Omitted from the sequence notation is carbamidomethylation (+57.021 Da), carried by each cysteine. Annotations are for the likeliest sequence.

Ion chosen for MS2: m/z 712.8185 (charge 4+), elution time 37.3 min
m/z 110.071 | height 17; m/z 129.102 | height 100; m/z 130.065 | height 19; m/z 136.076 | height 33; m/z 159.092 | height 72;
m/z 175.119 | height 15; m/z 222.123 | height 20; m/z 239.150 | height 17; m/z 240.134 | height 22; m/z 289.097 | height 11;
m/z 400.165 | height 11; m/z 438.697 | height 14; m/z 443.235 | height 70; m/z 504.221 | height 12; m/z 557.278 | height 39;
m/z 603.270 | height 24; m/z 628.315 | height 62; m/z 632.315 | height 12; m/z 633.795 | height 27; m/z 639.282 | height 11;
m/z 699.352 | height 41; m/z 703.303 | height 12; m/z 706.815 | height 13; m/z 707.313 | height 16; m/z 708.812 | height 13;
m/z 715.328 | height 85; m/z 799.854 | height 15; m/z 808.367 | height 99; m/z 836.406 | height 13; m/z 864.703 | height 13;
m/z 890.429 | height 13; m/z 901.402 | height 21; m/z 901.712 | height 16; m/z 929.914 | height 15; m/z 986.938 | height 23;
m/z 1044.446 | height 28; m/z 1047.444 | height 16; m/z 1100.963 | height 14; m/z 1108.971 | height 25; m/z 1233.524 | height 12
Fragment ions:
175.119,y1 +R
443.235,y4 +PNG
222.123,y4 2+
557.278,y5 +N
628.315,y6 +A
699.352,y7 +A
836.406,y8 +H
633.795,y11 2+ +NRC
715.328,y12 2+ +Y
808.367,y13 2+ +W
901.402,y14 2+ +W
929.914,y15 2+ +G
639.282,y16 3+ +G
986.938,y17 2+ +G
1044.446,y18 2+ +D
1108.971,y19 2+ +E
864.703,y22 3+ +CSK
504.221,b4
632.315,b5 +K
438.697,b7 2+ +ED
1047.444,b10 +GGG
1233.524,b11 +W
706.815,y12-NH3 2+
799.854,y13-NH3 2+
239.150,b2-H2O
240.134,b2-NH3
400.165,b3-NH3
289.097,internal QC
110.071,immonium H
136.076,immonium Y
159.092,immonium W
707.313,y12-NH3 2+ isotope
Sequence: KQCSKEDGGGWWYNRCHAANPNGR
Certainty: 99%
PTMs: only the fixed ones
Chemical formula: C119H174N42O37S2
Calculated monoisotopic mass: 2847.2466 Da
Source protein: Fibrinogen beta chain (FGB, P02675)
Organism: Homo sapiens

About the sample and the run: Sample from Homo sapiens. Peptides were generated by digestion with trypsin. Frag. method: HCD.